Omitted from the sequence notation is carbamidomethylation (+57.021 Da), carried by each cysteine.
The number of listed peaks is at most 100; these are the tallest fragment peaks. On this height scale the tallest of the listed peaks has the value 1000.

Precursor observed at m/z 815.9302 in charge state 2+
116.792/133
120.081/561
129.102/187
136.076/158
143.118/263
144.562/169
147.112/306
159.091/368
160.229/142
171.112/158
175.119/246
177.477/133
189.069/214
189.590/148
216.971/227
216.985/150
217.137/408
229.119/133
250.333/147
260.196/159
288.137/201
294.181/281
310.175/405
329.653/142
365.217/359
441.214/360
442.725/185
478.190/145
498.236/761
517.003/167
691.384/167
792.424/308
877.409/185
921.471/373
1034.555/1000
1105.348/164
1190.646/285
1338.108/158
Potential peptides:
* (-17.03)-QVVMGVLETMNSVIK	99%
Modifications: cyclisation to pyroglutamate on the N-terminus
Molecular formula: C71H123N17O22S2
Calculated mass: 1629.8470 Da
Precursor error: -0.7 ppm
Precursor neutral mass: 1629.846 Da
Stretches of unproven order: Q1-V3, M10-V13
Interpreted peaks: y9 = 1034.555, b5 = 498.236, b3 = 310.175, y8 = 921.471, b4 = 441.214, y7 = 792.424, y1 = 147.112, y11 = 1190.646, int(MG) = 189.069, int(VMG) = 288.137, y1-H2O = 129.102, y6 = 691.384, y2 = 260.196

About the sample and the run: Species sampled: Dicentrarchus labrax. Sample conditions: material: liver; time: 85 days of feeding. Digestion enzyme: trypsin. MS instrument: Q Exactive.